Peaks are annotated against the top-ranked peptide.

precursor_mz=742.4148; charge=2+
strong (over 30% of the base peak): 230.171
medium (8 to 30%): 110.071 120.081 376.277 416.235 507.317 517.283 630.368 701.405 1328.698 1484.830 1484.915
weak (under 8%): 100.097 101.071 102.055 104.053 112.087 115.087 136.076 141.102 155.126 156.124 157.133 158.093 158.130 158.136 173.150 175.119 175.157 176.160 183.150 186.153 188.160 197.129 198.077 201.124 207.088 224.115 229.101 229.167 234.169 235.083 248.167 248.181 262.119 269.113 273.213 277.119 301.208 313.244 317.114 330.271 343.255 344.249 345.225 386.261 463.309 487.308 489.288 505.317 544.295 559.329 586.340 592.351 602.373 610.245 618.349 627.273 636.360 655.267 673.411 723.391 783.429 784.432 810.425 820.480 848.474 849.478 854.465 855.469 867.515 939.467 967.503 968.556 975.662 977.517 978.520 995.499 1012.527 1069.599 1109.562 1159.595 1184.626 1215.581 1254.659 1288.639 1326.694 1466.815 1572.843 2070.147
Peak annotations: 376.277 (y1+) | 507.317 (y2+) | 636.360 (y3+) | 783.429 (y4+) | 854.465 (y5+) | 301.208 (b1+) | 416.235 (b2+) | 517.283 (b3+) | 630.368 (b4+) | 701.405 (b5+) | 848.474 (b6+) | 977.517 (b7+) | 618.349 (y3-H2O+) | 273.213 (a1+) | 489.288 (a3+) | 602.373 (a4+) | 673.411 (a5+) | 820.480 (a6+) | 102.055 (imm. E) | 104.053 (imm. M) | 120.081 (imm. F) | 230.171 (whole tag)
Shortlist: {"[TMT6plex]-ADTLAFEMK[TMT6plex]": "99%"}
Mass error: -0.5 ppm; Bond coverage: 8 of 8; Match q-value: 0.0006

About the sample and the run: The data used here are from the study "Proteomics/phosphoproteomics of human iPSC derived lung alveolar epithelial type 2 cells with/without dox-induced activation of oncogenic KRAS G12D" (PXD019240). Sample species: Homo sapiens. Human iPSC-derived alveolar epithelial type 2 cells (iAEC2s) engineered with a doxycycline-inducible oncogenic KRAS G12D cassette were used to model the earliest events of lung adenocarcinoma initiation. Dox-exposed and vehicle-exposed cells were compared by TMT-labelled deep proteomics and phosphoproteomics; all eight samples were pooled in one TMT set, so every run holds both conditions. Conditions of this sample: strain: iPSC line with NKX2-1 GFP and SFTPC tdTomato reporters; material: iPSC-derived alveolar epithelial type 2 cells; genotype: doxycycline-inducible KRAS G12D in AAVS1; extract: whole proteome; tmt mix: doxycycline vs vehicle. Protein cleavage by trypsin. Note that the instrument was Q Exactive HF-X. Charge deconvolution was applied to those fragments whose charge was readable.